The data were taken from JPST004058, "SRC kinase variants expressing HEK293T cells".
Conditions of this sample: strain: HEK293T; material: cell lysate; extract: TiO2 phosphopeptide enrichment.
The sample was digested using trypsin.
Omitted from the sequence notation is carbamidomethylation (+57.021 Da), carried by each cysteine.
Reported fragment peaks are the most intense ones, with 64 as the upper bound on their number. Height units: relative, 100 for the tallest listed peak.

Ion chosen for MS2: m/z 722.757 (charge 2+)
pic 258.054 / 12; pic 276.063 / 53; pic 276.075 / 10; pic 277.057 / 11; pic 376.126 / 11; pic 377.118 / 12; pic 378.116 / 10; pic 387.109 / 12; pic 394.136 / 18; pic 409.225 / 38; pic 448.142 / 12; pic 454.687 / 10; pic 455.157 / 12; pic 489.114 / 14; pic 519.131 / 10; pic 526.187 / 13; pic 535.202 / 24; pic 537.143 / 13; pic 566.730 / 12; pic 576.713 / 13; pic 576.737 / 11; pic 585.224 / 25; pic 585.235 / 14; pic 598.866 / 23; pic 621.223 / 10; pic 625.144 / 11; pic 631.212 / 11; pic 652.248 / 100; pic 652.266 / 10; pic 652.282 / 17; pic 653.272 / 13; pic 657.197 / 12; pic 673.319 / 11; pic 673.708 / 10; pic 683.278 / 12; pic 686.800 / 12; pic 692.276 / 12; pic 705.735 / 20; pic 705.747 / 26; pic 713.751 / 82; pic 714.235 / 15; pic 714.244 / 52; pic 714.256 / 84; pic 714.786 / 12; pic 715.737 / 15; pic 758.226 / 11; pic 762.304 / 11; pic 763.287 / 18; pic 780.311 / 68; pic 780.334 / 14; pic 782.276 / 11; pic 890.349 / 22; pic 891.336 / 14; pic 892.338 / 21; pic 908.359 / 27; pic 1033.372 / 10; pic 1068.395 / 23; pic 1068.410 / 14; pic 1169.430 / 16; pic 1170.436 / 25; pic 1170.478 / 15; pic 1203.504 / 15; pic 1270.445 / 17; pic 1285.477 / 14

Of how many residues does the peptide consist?
A total of 10 residues.

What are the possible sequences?
CDTCQQY(ph)FSR
How sure: 99%
Not ruled out: nothing close

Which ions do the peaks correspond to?
- 258.054: b2-H2O+
- 276.063: b2+
- 377.118: b3+
- 409.225: y3+
- 454.687: y6++
- 519.131: b4-H2O+
- 526.187: y7-NH3++
- 537.143: b4+
- 576.713: y8-NH3++
- 585.224: y8++
- 652.248: y4+
- 713.751: prec-H2O++
- 714.244: prec-NH3++
- 714.256: prec-H2O++ iso1
- 762.304: y5-H2O+
- 763.287: y5-NH3+
- 780.311: y5+
- 890.349: y6-H2O+
- 891.336: y6-NH3+
- 908.359: y6+
- 1068.395: y7+
- 1169.430: y8+